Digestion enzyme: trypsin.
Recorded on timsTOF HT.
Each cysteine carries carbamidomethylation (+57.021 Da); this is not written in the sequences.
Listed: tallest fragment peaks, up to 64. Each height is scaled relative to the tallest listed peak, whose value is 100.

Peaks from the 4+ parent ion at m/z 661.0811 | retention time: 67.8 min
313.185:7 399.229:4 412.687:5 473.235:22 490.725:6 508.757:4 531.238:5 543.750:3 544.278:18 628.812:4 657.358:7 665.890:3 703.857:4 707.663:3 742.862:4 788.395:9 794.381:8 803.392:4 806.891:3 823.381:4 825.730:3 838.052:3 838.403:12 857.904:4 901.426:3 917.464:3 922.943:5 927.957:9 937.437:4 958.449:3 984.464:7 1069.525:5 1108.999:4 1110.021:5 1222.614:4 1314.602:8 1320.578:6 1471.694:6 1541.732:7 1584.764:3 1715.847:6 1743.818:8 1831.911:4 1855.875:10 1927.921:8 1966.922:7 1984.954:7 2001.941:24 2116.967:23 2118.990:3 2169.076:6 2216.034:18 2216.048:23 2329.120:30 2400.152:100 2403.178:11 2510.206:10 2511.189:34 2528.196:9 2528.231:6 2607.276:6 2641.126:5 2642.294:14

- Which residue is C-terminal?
  Lysine [K].

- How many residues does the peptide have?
  It has 24 residues.

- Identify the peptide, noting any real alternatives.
  LQAIVDSAEKDGVHFDQMIAPDNK
Confidence: almost certain, 99%
Lower-ranked matches: n/a

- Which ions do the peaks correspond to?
  473.235 [y4], 544.278 [y5], 657.358 [y6], 788.395 [y7], 1471.694 [y13], 857.904 [y15++], 2001.941 [y18], 2116.967 [y19], 2216.034 [y20], 2329.120 [y21], 2400.152 [y22], 2528.196 [y23], 313.185 [b3], 1984.954 [b18], 2169.076 [b20], 794.381 [b22+++], 2510.206 [y23-H2O], 2511.189 [y23-NH3], 1966.922 [b18-H2O], 984.464 [b18-NH3++]

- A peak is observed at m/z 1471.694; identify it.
  The ion at m/z 1471.694 is y13, corresponding to the last 13 residues (GVHFDQMIAPDNK), charge 1+.